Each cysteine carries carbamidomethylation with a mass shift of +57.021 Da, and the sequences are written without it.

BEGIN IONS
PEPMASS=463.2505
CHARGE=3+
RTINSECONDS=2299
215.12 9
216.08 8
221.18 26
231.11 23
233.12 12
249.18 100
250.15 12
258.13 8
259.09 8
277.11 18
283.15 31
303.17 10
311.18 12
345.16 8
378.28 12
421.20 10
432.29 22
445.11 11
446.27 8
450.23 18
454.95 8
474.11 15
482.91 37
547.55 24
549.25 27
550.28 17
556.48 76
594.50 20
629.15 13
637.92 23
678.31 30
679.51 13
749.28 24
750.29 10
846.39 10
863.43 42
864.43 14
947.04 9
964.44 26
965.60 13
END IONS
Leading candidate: LYFTNAEVFRK [99%]
Mods: none
Elemental formula: C66H98N16O17
Monoisotopic mass: 1386.7296 Da
Precursor mass error: +0.1 ppm
Bond coverage: 9 of 10
Organism: Bacillus subtilis
Neutral mass: 1386.730 Da
Order taken from the database: R10-K11
Peak identities: 249.18: a(2); 556.48: y(9)^2; 863.43: y(7); 482.91: y(8)^2; 678.31: y(5); 549.25: y(4); 964.44: y(8); 749.28: y(6); 637.92: y(10)^2; 432.29: y(7)^2 or y(3)-H2O; 450.23: y(3); 277.11: b(2); 864.43: y(7) iso1; 679.51: y(5) iso1; 965.60: y(8) iso1; 311.18: b(5)-H2O^2; 750.29: y(6) iso1; 846.39: y(7)-NH3; 303.17: y(2)

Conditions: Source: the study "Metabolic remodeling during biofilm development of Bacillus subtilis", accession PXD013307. organism=Bacillus subtilis subsp. subtilis NCIB 3610 = ATCC 6051 = DSM 10. Recorded for this sample: strain: NCIB 3610; material: pellicle biofilm cells; time: 32 h. Proteins were proteolysed with trypsin. MS/MS fragmentation: HCD. The fragment scans are low resolution (about ±0.5 m/z).